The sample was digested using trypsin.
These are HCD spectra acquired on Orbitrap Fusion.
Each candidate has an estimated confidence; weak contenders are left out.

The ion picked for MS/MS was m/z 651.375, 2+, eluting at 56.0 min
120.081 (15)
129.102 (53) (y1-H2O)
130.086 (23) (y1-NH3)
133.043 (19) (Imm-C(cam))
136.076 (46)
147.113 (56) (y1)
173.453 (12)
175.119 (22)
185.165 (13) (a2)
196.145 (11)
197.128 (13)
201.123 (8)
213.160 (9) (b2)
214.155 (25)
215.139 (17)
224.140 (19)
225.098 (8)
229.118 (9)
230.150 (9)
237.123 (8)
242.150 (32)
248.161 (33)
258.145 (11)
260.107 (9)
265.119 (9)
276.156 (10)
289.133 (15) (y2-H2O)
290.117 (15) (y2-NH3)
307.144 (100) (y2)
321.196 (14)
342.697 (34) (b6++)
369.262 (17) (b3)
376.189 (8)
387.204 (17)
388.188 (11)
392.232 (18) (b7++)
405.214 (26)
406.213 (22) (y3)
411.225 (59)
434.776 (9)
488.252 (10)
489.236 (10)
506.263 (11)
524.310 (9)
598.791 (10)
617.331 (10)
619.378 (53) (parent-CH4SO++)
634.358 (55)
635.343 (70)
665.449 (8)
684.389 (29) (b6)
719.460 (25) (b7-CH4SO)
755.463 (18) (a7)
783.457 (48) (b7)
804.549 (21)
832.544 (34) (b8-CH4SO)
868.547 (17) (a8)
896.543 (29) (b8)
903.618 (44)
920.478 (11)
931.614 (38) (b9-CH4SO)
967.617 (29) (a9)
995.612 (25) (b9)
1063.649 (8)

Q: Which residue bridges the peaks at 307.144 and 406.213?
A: The residue mass of valine (V) is 99.068, which matches the gap of 99.069.

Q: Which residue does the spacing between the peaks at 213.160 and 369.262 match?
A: The step is 156.102; arginine (R) has residue mass 156.101 and matches it.

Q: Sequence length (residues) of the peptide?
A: Number of residues: 11.

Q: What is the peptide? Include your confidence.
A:
* VIRPAM[+15.9949]VIVC[+57.0215]K - 99%